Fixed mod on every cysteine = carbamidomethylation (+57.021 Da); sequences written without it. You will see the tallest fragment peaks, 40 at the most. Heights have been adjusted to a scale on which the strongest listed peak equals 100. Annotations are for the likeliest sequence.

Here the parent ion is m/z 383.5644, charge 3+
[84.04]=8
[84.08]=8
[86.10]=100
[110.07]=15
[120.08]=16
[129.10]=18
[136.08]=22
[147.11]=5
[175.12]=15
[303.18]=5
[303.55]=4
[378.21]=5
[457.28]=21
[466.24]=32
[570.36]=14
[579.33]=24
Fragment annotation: 175.12 -> y1 +R, 303.18 -> y2 +Q, 466.24 -> y3 +Y, 579.33 -> y4 +L, 457.28 -> b5, 570.36 -> b6 +L, 120.08 -> b3-H2O²⁺, 84.04 -> Imm-Q-NH3, 84.08 -> Imm-K-NH3, 86.10 -> Imm-L/I, 136.08 -> Imm-Y
Peptide: KGASLLLYQR
Confidence: very high, 99%
Could also be: none
Modified residues: none
Calculated monoisotopic mass: 1147.6713 Da
Precursor mass error: +0.0 ppm
Intensity explained: 85%
Neutral mass: 1147.671 Da
Residues whose order the peaks leave open: K1-L5

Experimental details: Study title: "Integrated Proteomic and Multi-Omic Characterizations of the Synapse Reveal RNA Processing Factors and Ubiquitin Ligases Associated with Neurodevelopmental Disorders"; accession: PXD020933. Species in the dataset: Homo sapiens and Mus musculus. Sample conditions: material: fetal cortex; time: third trimester; extract: postsynaptic density fraction. Enzyme: trypsin. How were the spectra acquired? On Q Exactive, using HCD.